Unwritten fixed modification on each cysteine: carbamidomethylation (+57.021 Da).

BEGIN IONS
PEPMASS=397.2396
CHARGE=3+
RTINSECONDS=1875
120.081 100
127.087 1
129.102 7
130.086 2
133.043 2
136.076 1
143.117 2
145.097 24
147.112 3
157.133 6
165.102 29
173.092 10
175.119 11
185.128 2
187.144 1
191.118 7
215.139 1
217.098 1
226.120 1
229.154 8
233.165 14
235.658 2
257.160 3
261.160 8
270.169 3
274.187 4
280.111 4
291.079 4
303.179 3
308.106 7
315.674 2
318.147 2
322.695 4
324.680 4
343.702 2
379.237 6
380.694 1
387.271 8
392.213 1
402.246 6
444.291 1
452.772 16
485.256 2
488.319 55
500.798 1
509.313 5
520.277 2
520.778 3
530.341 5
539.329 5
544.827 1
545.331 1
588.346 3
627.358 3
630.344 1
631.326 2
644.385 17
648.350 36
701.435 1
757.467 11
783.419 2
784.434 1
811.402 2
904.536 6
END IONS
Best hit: TAIFINKVQR (prob. 0.99)
Formula: C54H92N16O14 | Theoretical neutral mass: 1188.6979 Da | Intensity explained: 54% | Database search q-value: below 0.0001 | Protein: Cystatin fetuin-B-type domain-containing protein (A0A8P4G3X5) | Protein positions: 117-126 | Protein's organism: Dicentrarchus labrax | Measured neutral mass: 1188.697 Da | Residues whose order the peaks leave open: none
Peak labels: {"Imm-F": 120.08, "a2": 145.10, "y5": 644.39, "y7++": 452.77, "internal IF-CO": 233.17, "y1": 175.12, "y6": 757.47, "b2": 173.09, "internal IF": 261.16, "y7": 904.54, "y6++": 379.24, "internal AI-CO": 157.13, "y3": 402.25, "y4": 530.34, "y8++": 509.31, "y5++": 322.70, "y4-NH3++": 257.16, "y5-NH3": 627.36, "y2": 303.18, "internal AI": 185.13, "y9++ isotope": 545.33, "y8-NH3++": 500.80, "y9++": 544.83}

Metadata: The sample was prepared from Dicentrarchus labrax. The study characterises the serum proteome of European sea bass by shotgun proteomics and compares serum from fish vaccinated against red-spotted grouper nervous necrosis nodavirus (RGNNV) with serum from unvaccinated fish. Proteins were digested with trypsin. The data come from Orbitrap Exploris 480.